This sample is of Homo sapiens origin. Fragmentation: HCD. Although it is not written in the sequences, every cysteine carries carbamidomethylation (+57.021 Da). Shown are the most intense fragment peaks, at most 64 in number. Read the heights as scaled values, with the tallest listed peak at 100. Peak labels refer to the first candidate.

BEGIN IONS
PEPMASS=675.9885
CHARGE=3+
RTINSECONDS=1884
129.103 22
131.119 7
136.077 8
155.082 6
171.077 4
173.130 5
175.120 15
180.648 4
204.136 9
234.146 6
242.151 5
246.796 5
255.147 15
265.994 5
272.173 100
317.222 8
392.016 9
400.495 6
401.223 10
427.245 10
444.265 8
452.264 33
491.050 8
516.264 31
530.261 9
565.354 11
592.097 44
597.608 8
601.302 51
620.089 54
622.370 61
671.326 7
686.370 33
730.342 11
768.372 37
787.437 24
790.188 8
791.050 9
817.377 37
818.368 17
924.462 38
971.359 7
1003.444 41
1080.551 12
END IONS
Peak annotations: 155.082: b2; 175.120: y1; 255.147: y2-NH3; 272.173: y2; 401.223: y3; 530.261: y4; 601.302: y5; 730.342: y6; 768.372: b8; 817.377: y7; 924.462: b10; 1003.444: y9; 1080.551: b12
Possible sequences:
1. PGTSRGPDVGVGESQ(deam)AEEPR, 99%
Elemental formula: C82H132N26O34 | Mass error: +1.8 ppm | Backbone bonds with an ion: 12 of 19 | Species: Homo sapiens